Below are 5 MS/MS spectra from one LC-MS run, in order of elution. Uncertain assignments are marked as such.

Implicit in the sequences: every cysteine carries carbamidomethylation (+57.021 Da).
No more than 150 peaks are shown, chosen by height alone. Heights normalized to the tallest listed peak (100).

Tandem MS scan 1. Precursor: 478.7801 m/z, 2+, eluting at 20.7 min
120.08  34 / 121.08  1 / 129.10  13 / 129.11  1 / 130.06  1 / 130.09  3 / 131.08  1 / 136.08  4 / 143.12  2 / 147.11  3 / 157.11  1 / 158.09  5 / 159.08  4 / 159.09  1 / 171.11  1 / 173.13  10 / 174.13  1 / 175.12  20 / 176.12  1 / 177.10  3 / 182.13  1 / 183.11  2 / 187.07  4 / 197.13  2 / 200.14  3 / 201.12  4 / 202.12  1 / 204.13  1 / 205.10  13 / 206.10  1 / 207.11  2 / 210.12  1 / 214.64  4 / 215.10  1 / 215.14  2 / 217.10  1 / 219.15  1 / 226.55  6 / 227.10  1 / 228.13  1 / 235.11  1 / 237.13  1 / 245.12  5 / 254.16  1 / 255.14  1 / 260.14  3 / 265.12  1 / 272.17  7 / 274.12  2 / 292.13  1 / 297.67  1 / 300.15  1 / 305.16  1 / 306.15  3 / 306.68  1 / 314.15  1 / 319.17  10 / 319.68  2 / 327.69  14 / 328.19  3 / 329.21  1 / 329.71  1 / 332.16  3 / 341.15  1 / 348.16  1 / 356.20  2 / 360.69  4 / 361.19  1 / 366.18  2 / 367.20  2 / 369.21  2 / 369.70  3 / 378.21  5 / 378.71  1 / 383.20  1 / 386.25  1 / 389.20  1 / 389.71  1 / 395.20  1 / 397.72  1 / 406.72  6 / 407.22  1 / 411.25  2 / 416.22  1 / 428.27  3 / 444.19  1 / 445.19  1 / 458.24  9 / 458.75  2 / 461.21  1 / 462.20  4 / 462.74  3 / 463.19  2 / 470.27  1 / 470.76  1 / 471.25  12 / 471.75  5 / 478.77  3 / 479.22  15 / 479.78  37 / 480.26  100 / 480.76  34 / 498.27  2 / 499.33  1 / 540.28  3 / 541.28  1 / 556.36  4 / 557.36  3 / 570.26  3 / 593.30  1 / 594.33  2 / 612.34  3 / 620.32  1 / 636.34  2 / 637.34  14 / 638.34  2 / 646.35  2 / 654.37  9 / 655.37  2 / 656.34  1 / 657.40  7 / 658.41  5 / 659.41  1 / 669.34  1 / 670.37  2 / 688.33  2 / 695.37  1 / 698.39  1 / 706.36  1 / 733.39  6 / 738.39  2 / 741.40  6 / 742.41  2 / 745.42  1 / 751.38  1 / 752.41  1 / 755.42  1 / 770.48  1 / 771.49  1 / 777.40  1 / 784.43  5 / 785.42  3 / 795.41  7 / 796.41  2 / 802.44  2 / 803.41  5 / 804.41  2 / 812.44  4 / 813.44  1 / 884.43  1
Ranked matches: {"DALTGPVKR": "probable"}
Chemical formula: C41H73N13O13; Mass error: +0.6 ppm; Measured neutral mass: 955.546 Da; Residues the ladder does not order: D1-A2, P6-K8
Fragment ions: 129.11 [immonium R], 157.11 [y1-H2O], 158.09 [y1-NH3], 159.08 [a2], 175.12 [y1], 176.12 [y1 13C], 187.07 [b2], 300.15 [b3], 329.21 [y6++], 470.27 [parent-NH3++], 499.33 [y4], 556.36 [y5], 557.36 [y5 13C], 636.34 [b7-H2O], 657.40 [y6], 658.41 [y6 13C], 659.41 [y6 13C2]

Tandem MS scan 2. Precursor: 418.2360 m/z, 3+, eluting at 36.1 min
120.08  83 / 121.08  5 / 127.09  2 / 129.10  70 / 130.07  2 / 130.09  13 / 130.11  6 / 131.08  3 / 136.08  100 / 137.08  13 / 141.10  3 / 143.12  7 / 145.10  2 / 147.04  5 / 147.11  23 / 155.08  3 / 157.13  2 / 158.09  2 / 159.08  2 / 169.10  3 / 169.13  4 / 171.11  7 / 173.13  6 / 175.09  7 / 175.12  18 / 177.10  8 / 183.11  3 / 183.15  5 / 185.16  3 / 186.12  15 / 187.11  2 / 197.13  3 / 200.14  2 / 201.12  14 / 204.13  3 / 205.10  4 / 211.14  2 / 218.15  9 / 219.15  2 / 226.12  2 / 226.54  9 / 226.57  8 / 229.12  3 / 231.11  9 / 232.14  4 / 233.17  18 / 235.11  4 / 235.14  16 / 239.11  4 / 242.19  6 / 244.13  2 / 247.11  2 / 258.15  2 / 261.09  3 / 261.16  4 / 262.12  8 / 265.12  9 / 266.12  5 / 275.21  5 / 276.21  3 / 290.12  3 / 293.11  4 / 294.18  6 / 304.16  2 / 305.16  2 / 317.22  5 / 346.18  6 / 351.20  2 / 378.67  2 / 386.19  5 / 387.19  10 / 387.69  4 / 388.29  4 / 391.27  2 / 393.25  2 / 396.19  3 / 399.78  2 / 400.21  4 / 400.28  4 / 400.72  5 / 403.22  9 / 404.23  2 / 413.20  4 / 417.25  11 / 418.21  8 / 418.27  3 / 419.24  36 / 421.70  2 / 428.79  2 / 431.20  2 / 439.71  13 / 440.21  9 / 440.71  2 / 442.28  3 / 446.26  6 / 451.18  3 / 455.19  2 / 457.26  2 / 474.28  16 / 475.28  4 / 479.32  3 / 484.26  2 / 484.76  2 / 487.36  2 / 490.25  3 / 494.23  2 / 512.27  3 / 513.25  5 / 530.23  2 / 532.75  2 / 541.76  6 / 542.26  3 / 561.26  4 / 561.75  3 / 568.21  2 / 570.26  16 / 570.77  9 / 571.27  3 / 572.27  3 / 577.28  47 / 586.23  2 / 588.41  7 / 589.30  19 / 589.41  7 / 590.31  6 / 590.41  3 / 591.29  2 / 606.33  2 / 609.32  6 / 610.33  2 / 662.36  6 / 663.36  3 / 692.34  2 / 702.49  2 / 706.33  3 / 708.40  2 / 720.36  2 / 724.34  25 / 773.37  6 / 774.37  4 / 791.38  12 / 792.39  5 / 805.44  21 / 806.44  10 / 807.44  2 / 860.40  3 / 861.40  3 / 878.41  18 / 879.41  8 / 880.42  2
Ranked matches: {"YVGKPVSEVFK": "secure"}
Chemical formula: C60H93N13O16; Mass error: -0.1 ppm; Measured neutral mass: 1251.686 Da; Residues the ladder does not order: Y1-K4, S7-E8
Fragment ions: 120.08 [immonium F], 121.08 [immonium F 13C], 129.10 [y1-H2O], 130.09 [y1-NH3], 130.11 [y1-H2O 13C], 136.08 [immonium Y], 137.08 [immonium Y 13C], 147.11 [y1], 197.13 [y3++], 235.14 [a2], 294.18 [y2], 305.16 [y5++], 346.18 [y6-NH3++], 393.25 [y3], 413.20 [internal PVSE], 512.27 [internal PVSEV], 609.32 [y5], 610.33 [y5 13C], 708.40 [y6], 805.44 [y7], 806.44 [y7 13C], 807.44 [y7 13C2]

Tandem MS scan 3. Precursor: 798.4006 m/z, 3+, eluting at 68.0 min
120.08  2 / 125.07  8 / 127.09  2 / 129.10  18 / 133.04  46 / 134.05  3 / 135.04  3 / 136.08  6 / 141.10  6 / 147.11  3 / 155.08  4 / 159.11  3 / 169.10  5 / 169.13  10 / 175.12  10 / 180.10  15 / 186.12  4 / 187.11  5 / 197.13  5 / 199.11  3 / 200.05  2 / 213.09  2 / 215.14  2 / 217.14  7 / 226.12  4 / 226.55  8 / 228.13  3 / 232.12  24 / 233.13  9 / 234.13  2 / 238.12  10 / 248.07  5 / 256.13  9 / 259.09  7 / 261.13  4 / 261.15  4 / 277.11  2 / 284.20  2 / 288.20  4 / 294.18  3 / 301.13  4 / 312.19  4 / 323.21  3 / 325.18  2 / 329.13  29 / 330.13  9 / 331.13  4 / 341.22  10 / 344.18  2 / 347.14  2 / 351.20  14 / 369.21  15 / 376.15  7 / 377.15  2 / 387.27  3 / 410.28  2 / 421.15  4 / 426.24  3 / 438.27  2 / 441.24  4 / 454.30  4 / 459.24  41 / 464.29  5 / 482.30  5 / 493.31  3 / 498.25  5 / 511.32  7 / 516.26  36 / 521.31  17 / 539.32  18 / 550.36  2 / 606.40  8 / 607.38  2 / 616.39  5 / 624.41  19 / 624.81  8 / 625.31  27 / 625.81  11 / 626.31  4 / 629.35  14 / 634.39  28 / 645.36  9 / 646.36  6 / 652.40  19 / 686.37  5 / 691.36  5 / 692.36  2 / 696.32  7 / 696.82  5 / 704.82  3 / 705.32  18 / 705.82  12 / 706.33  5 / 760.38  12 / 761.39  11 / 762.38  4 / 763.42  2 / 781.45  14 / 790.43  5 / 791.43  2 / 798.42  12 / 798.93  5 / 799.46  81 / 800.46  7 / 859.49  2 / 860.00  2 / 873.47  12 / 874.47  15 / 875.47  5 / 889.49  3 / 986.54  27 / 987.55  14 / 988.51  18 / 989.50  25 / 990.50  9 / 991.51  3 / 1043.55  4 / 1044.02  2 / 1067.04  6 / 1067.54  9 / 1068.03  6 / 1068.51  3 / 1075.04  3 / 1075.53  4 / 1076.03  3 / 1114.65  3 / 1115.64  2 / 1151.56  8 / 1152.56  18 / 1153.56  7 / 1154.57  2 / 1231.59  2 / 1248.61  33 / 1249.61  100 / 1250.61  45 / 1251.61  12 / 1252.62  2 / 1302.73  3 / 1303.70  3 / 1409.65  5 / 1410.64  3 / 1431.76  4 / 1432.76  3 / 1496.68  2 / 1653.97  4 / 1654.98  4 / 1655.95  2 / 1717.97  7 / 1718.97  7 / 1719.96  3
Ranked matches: {"LM[+15.9949]GPDSTMIESTKPVVSVCAVR": "favoured", "LMGPDSTM[+15.9949]IESTKPVVSVCAVR": "outside chance"}
The fragments leave the site open.
Measured neutral mass: 2392.180 Da
Fragment ions for the leading candidate: 133.04 [immonium C(cam)], 134.05 [immonium C(cam) 13C], 175.12 [y1], 197.13 [b2-CH4SO], 233.13 [a2], 234.13 [a2 13C], 261.13 [b2], 351.20 [b4-CH4SO], 691.36 [y6], 692.36 [y6 13C], 790.43 [y7], 791.43 [y7 13C], 889.49 [y8], 986.54 [y9], 987.55 [y9 13C], 1067.04 [y20++], 1067.54 [y20++ 13C], 1114.65 [y10], 1302.73 [y12], 1431.76 [y13], 1432.76 [y13 13C]

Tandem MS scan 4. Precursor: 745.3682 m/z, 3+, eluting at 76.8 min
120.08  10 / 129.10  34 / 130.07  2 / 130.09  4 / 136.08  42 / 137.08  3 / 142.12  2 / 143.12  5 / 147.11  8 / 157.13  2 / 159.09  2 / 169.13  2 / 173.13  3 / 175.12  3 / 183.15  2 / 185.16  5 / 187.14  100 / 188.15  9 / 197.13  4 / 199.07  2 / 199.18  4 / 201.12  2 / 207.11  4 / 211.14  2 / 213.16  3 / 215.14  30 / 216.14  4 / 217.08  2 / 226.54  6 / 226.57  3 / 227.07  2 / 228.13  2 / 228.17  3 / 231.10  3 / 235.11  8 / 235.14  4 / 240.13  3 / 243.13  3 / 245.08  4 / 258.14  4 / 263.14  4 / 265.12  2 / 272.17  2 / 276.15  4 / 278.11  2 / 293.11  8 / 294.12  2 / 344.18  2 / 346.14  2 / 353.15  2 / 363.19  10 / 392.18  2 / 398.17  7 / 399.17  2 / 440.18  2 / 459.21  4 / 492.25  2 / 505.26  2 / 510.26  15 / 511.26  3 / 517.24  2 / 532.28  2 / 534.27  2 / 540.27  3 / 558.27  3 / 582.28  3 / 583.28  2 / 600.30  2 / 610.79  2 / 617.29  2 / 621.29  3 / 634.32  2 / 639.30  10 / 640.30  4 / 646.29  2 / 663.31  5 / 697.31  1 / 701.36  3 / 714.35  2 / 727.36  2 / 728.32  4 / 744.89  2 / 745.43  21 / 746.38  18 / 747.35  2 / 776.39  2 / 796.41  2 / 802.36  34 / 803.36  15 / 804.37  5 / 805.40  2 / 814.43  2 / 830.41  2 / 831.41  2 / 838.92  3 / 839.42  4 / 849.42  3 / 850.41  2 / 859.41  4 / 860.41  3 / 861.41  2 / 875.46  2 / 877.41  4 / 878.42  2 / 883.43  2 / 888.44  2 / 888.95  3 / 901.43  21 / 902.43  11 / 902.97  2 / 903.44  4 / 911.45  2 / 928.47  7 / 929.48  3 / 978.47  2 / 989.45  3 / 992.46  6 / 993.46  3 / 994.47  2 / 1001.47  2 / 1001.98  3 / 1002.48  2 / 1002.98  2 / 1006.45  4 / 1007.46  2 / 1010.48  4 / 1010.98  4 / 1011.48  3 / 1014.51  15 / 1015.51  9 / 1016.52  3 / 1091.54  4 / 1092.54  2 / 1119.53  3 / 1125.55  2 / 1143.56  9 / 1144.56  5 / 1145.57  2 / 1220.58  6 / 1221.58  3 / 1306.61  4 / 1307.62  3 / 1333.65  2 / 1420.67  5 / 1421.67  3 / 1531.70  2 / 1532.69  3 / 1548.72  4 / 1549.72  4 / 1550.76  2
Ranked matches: {"TLEDVKQNYELVYEFSEK": "secure"}
Chemical formula: C101H152N22O35; Mass error: +1.7 ppm; Measured neutral mass: 2233.083 Da; Residues the ladder does not order: T1-L2
Fragment ions: 120.08 [immonium F], 129.10 [y1-H2O], 130.09 [y1-NH3], 136.08 [immonium Y], 137.08 [immonium Y 13C], 147.11 [y1], 185.16 [internal LV-CO], 187.14 [a2], 188.15 [a2 13C], 197.13 [b2-H2O], 199.07 [internal SE-H2O], 207.11 [internal FS-CO], 213.16 [internal LV], 215.14 [b2], 216.14 [b2 13C], 217.08 [internal SE], 227.07 [internal ED-H2O], 228.17 [internal VK], 235.11 [internal FS], 235.14 [internal VY-CO], 243.13 [internal LE], 245.08 [internal ED], 258.14 [y2-H2O], 263.14 [internal VY], 265.12 [internal YE-CO], 276.15 [y2], 278.11 [internal NY], 293.11 [internal YE], 294.12 [internal YE 13C], 344.18 [b3], 363.19 [y3], 392.18 [internal VYE], 440.18 [internal YEF], 459.21 [b4], 492.25 [y4-H2O], 505.26 [internal YELV], 510.26 [y4], 511.26 [y4 13C], 534.27 [internal KQNY], 540.27 [b5-H2O], 558.27 [b5], 610.79 [b10++], 621.29 [y5-H2O], 639.30 [y5], 640.30 [y5 13C], 796.41 [b7-H2O], 802.36 [y6], 803.36 [y6 13C], 804.37 [y6 13C2], 814.43 [b7], 830.41 [y13-NH3++], 838.92 [y13++], 839.42 [y13++ 13C], 883.43 [y7-H2O], 888.44 [y14++], 888.95 [y14++ 13C], 901.43 [y7], 902.43 [y7 13C], 903.44 [y7 13C2], 911.45 [b8-NH3], 928.47 [b8], 929.48 [b8 13C], 1001.47 [y16-H2O++], 1010.48 [y16++], 1010.98 [y16++ 13C], 1011.48 [y16++ 13C2], 1014.51 [y8], 1015.51 [y8 13C], 1016.52 [y8 13C2], 1091.54 [b9], 1125.55 [y9-H2O], 1143.56 [y9], 1144.56 [y9 13C], 1145.57 [y9 13C2], 1220.58 [b10], 1221.58 [b10 13C], 1306.61 [y10], 1307.62 [y10 13C], 1333.65 [b11], 1420.67 [y11], 1421.67 [y11 13C], 1531.70 [y12-NH3], 1548.72 [y12], 1549.72 [y12 13C]

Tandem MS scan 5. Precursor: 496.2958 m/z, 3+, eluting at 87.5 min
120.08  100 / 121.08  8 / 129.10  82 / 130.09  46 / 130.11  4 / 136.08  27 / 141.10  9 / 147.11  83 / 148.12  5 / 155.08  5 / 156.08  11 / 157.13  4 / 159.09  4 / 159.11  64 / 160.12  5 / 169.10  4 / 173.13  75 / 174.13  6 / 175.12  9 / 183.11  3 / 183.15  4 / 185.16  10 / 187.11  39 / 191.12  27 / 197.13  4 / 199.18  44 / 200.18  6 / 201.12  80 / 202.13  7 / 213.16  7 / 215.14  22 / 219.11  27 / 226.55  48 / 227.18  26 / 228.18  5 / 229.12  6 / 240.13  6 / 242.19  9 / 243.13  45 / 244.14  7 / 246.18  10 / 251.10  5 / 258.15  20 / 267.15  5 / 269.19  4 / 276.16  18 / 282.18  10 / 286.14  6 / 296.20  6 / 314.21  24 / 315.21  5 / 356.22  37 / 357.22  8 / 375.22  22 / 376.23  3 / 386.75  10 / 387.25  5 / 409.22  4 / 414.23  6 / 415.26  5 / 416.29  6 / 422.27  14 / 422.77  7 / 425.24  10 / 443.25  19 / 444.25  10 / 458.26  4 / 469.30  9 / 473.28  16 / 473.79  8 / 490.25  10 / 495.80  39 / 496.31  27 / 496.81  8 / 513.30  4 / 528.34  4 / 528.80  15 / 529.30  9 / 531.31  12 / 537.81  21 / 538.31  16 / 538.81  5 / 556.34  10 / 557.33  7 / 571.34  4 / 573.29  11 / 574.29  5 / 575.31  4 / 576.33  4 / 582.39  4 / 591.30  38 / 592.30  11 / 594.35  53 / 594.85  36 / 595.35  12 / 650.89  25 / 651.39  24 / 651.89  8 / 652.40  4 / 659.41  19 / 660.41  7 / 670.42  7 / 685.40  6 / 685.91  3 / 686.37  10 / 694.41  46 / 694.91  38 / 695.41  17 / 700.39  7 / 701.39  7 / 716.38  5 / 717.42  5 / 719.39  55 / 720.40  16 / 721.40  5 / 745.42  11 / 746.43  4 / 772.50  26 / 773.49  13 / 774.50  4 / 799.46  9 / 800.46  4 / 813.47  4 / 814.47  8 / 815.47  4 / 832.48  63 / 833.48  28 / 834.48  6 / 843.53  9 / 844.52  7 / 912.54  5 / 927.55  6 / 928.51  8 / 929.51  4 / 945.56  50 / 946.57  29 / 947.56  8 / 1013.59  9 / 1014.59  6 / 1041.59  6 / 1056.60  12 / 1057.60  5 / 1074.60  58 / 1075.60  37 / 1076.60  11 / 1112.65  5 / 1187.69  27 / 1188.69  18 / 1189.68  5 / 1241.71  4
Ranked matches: {"VSLLELLKTDVEK": "secure"}
Chemical formula: C67H119N15O22; Mass error: +0.1 ppm; Measured neutral mass: 1485.866 Da; Residues the ladder does not order: none
Fragment ions: 129.10 [y1-H2O], 130.09 [y1-NH3], 130.11 [y1-H2O 13C], 147.11 [y1], 148.12 [y1 13C], 159.11 [a2], 160.12 [a2 13C], 169.10 [b2-H2O], 173.13 [internal SL-CO], 174.13 [internal SL-CO 13C], 183.11 [internal SL-H2O], 187.11 [b2], 199.18 [internal LL-CO], 200.18 [internal LL-CO 13C], 201.12 [internal SL], 202.13 [internal SL 13C], 215.14 [internal LE-CO], 227.18 [internal LL], 229.12 [internal VE], 242.19 [internal LK], 243.13 [internal LE], 244.14 [internal LE 13C], 258.15 [y2-H2O], 276.16 [y2], 282.18 [b3-H2O], 296.20 [internal SLL-H2O], 314.21 [internal SLL], 315.21 [internal SLL 13C], 356.22 [internal LLE], 357.22 [internal LLE 13C], 375.22 [y3], 376.23 [y3 13C], 443.25 [internal SLLE], 444.25 [internal KTDV], 458.26 [internal LKTD], 469.30 [internal LLEL], 473.28 [y8++], 473.79 [y8++ 13C], 490.25 [y4], 528.80 [y9-H2O++], 529.30 [y9-H2O++ 13C], 537.81 [y9++], 538.31 [y9++ 13C], 538.81 [y9++ 13C2], 573.29 [y5-H2O], 574.29 [y5-H2O 13C], 591.30 [y5], 592.30 [y5 13C], 594.35 [y10++], 594.85 [y10++ 13C], 595.35 [y10++ 13C2], 650.89 [y11++], 651.39 [y11++ 13C], 651.89 [y11++ 13C2], 652.40 [y11++ 13C3], 685.40 [y12-H2O++], 694.41 [y12++], 694.91 [y12++ 13C], 695.41 [y12++ 13C2], 719.39 [y6], 720.40 [y6 13C], 721.40 [y6 13C2], 814.47 [y7-H2O], 832.48 [y7], 833.48 [y7 13C], 834.48 [y7 13C2], 927.55 [y8-H2O], 945.56 [y8], 946.57 [y8 13C], 947.56 [y8 13C2], 1056.60 [y9-H2O], 1057.60 [y9-H2O 13C], 1074.60 [y9], 1075.60 [y9 13C], 1076.60 [y9 13C2], 1112.65 [b10], 1187.69 [y10], 1188.69 [y10 13C]

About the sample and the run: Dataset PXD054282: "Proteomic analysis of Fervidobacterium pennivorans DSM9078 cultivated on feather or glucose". The origin of the sample is Fervidobacterium pennivorans DSM 9078. Recorded for this sample: strain: DSM 9078; genome: CP003260. Cleaved with trypsin. Instrument = Orbitrap Exploris 480.